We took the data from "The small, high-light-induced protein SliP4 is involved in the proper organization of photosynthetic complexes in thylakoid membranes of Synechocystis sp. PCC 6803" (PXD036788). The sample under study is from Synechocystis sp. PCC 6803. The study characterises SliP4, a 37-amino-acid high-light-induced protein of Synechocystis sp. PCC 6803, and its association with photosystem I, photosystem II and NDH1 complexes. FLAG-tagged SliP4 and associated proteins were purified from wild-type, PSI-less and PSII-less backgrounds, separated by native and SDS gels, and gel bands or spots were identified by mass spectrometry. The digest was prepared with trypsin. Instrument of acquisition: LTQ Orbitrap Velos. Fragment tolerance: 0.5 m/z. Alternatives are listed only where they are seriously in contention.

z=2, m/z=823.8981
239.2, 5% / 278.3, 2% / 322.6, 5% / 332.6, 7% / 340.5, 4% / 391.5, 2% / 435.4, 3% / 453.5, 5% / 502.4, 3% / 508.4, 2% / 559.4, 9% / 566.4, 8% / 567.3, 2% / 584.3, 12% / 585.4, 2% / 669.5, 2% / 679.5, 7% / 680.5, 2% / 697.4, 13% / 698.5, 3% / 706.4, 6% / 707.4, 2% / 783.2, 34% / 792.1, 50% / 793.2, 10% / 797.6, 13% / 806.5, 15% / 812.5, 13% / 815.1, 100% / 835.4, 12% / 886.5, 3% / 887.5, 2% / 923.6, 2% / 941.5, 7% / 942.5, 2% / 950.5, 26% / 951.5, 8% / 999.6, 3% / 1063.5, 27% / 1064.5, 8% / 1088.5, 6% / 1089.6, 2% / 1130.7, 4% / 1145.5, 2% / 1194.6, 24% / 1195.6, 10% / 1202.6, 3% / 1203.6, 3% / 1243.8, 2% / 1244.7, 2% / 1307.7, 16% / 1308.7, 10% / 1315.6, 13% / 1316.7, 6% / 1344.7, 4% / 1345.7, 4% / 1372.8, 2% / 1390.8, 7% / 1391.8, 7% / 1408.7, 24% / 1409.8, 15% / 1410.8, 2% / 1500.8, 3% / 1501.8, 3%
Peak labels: {"y5": 502.4, "y6": 559.4, "y7": 706.4, "y8": 835.4, "y9": 950.5, "y10": 1063.5, "y11": 1194.6, "y12": 1307.7, "y13": 1408.7, "b2": 239.2, "b4": 453.5, "b5": 584.3, "b6": 697.4, "b7": 812.5, "b8": 941.5, "b9": 1088.5, "b10": 1145.5, "b11": 1202.6, "b12": 1315.6, "b13": 1372.8, "b14": 1500.8, "y13-18": 1390.8, "b4-18": 435.4, "b5-18": 566.4, "b6-18": 679.5, "a6": 669.5, "a13": 1344.7, "prec-18^2": 815.1, "b5 iso1": 585.4, "b6-18 iso1": 680.5, "b6 iso1": 698.5, "y7 iso1": 707.4, "b8 iso1": 942.5, "y9 iso1": 951.5, "y10 iso1": 1064.5, "b9 iso1": 1089.6, "y11 iso1": 1195.6, "y12 iso1": 1308.7, "b12 iso1": 1316.7, "y13 iso1": 1409.8, "b14 iso1": 1501.8}
Plausible peptides:
1. THTLMLDEM[Oxidation]GGIGQK (very high, 99%)
Calculated mass: 1645.7804 Da | Share of listed intensity explained: 71% | Protein: NAD(P)H-quinone oxidoreductase chain 4-1 (ndhD1, P32421) | Protein positions: 355-369 | Neutral mass: 1645.782 Da | Order taken from the database: T1-H2